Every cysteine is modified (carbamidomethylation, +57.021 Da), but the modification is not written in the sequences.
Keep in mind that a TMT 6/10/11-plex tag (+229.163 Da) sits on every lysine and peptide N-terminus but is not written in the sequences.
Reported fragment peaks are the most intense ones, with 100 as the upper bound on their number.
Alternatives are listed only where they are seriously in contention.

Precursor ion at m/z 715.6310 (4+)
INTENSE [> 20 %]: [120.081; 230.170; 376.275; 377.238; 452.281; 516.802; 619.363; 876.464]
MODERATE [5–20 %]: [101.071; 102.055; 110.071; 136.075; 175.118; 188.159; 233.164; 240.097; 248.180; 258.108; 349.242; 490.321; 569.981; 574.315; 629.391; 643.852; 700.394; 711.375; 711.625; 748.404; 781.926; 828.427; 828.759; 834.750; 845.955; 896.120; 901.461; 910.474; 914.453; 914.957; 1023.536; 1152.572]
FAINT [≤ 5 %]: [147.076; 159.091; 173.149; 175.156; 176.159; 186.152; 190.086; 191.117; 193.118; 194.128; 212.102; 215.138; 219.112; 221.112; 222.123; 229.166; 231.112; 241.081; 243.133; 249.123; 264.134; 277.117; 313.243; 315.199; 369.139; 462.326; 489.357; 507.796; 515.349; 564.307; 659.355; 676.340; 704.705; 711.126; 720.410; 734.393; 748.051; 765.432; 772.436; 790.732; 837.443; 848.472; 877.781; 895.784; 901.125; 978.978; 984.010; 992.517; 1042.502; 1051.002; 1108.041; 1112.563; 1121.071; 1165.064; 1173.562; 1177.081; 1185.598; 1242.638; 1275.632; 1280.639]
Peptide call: FIEEQFEQYLRDESGLNRK
Certainty: very strong, 99%
Mods: only the fixed ones; Theoretical neutral mass: 2858.4969 Da; Precursor error: -0.7 ppm; Matched intensity: 75%; Cleavages seen: 13 of 18; From protein: Septin-1 (Septin1, P42209); Protein's organism: Mus musculus; Observed mass: 2858.495 Da; Stretches of unproven order: Y9-R11, S14-G15, L16-R18
Peak assignments: imm(Q) (101.071) | imm(E) (102.055) | imm(F) (120.081) | imm(Y) (136.075) | internal IE-28 (215.138) | whole tag (230.170) | internal EQ-18 (240.097) | internal IE (243.133) | internal FE-28 (249.123) | internal EQ (258.108) | internal FE (277.117) | y3-17^2 (315.199) | a1 (349.242) | y1 (376.275) | b1 (377.238) | y6^2 (452.281) | a2 (462.326) | b2 (490.321) | y7-18^2 (507.796) | y2-17 (515.349) | y7^2 (516.802) | y12^3 (569.981) | y8^2 (574.315) | b3 (619.363) | y3-17 (629.391) | y9-17^2 (643.852) | y10-17^2 (700.394) | y15^3 (704.705) | parent-18^4 (711.126) | parent-17^4 (711.375) | parent-17^4 M+1 (711.625) | a4 (720.410) | b4 (748.404) | y11-17^2 (781.926) | y17^3 (790.732) | y18^3 (828.427) | y18^3 M+1 (828.759) | y12-17^2 (845.955) | a5 (848.472) | b5 (876.464) | y13-17^2 (910.474) | b12^2 (914.453) | b12^2 M+1 (914.957) | b13^2 (978.978) | y14-17^2 (984.010) | y14^2 (992.517) | b6 (1023.536) | b15^2 (1051.002) | y16-17^2 (1112.563) | y16^2 (1121.071) | b7 (1152.572) | y17-17^2 (1177.081) | y17^2 (1185.598) | b8 (1280.639)

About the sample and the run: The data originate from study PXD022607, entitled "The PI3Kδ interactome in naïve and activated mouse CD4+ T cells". The biological material was derived from Mus musculus. Sample conditions: material: CD4+ T cell blasts; extract: streptavidin affinity purification; mixed: p110δ-AviTag vs control pull-down, unstimulated vs TCR-stimulated. The sample was digested using trypsin. The spectra come from Q Exactive Plus, and fragmentation was by HCD.